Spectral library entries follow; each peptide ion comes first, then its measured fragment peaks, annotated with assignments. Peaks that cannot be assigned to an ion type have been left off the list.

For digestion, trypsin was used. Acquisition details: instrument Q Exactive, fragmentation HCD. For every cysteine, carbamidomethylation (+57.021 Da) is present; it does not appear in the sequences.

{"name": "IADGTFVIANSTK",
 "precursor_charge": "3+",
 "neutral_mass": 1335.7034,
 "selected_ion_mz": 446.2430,
 "MZ": [120.08, 129.10, 130.09, 147.11, 157.13, 185.13, 186.09, 230.15, 248.16, 256.09, 274.10, 299.17, 317.18, 335.19, 345.14, 432.21, 440.21, 449.23, 520.27, 587.28, 605.29, 633.36, 732.42],
 "rel": [1000, 217, 102, 217, 189, 238, 104, 74, 211, 175, 110, 95, 100, 260, 76, 81, 136, 302, 914, 119, 97, 821, 139],
 "ann": ["immonium F", "y1-H2O", "y1-NH3", "y1", "a2", "b2", "internal AN", "y2-H2O", "y2", "internal DGT-H2O", "internal DGT", "internal IAN", "y6 2+", "y3", "internal ADGT", "y4-NH3", "b5-H2O", "y4", "y5", "b6-H2O", "b6", "y6", "y7"]}
Estimated probability: 0.99

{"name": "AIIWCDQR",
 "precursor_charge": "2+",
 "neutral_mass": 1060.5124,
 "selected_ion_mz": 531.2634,
 "MZ": [86.10, 157.13, 159.09, 175.12, 185.13, 272.18, 286.15, 298.21, 300.17, 303.18, 374.15, 382.66, 418.20, 578.23, 764.31, 877.40],
 "rel": [1000, 626, 96, 75, 370, 62, 35, 33, 45, 376, 35, 38, 33, 238, 429, 207],
 "ann": ["immonium L/I", "a2", "immonium W", "y1", "b2", "internal IW-CO", "y2-NH3", "b3", "internal IW", "y2", "y5-NH3 2+", "y5 2+", "y3", "y4", "y5", "y6"]}
Estimated probability: 0.99

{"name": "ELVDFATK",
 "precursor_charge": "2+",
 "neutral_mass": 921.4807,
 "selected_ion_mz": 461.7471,
 "MZ": [72.08, 84.04, 84.08, 86.10, 102.06, 120.08, 129.10, 130.09, 147.11, 173.09, 187.11, 215.10, 215.14, 219.11, 225.12, 230.15, 235.11, 243.13, 248.16, 263.10, 301.19, 319.20, 324.19, 334.14, 362.17, 435.19, 439.22, 466.26, 563.28, 581.29, 680.36],
 "rel": [1000, 78, 70, 310, 84, 93, 92, 66, 158, 35, 36, 110, 404, 29, 74, 50, 46, 71, 262, 59, 23, 149, 38, 46, 39, 23, 40, 187, 36, 331, 200],
 "ann": ["immonium V", "immonium E-H2O", "immonium K-NH3", "immonium L/I", "a1", "immonium F", "y1-H2O", "y1-NH3", "y1", "internal AT", "internal VD-CO", "internal VD", "a2", "internal FA", "b2-H2O", "y2-H2O", "internal DF-CO", "b2", "y2", "internal DF", "y3-H2O", "y3", "b3-H2O", "internal DFA", "internal VDF", "internal DFAT", "b4-H2O", "y4", "y5-H2O", "y5", "y6"]}
Estimated probability: 0.99